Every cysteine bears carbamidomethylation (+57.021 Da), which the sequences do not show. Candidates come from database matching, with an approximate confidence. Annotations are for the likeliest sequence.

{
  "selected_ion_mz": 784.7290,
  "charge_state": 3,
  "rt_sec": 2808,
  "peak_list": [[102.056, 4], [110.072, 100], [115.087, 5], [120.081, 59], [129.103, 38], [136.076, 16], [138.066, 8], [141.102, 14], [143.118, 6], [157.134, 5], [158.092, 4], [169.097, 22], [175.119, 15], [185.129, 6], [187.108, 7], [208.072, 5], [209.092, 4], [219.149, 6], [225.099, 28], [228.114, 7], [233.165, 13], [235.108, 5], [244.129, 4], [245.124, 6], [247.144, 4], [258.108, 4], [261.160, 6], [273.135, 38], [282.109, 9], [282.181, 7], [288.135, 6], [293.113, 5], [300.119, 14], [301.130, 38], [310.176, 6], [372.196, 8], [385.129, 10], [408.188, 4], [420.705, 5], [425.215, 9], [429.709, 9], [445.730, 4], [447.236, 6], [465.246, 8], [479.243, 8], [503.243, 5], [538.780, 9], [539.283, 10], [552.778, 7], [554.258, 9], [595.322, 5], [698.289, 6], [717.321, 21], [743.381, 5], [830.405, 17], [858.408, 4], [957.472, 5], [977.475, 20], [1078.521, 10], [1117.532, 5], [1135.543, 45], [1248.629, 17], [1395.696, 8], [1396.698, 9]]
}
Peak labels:
- 110.072: imm. H
- 120.081: imm. F
- 1135.543: y9
- 301.130: b2
- 273.135: a2
- 717.321: y5
- 977.475: y7
- 830.405: y6
- 1248.629: y10
- 136.076: imm. Y
- 175.119: y1
- 233.165: int(FL-28)
- 1078.521: y8
- 429.709: b7(2+)
- 1396.698: y11+i
- 425.215: y3
- 554.258: y4
- 1395.696: y11
- 372.196: b6(2+)
- 479.243: b8(2+)
- 552.778: b9(2+)
- 245.124: y2-17
- 219.149: int(VF-28)
- 261.160: int(FL)
- 1117.532: y9-18
- 420.705: b7-18(2+)
- 957.472: b8
- 743.381: b6
- 293.113: int(YE)
- 858.408: b7
- 247.144: int(VF)
- 158.092: y1-17
- 408.188: y3-17
- 102.056: imm. E
- 244.129: int(KD)
Shortlist:
  HYKDAKDVFLGTFLYEYSR | 0.99
Modifications: none
Mass error: +2.8 ppm
Bonds covered: 13 of 18
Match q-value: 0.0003
From protein: Albumin (ALB, P35747)
Species: Equus caballus
Measured neutral mass: 2351.165 Da
Order not fixed by the main ion series: H1-Y2, K3-K6, Y17-S18

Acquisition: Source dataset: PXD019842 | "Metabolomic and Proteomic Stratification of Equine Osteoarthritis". Biological source: Equus caballus. Proteolytic enzyme: trypsin. Measurements were performed with Q Exactive as the instrument.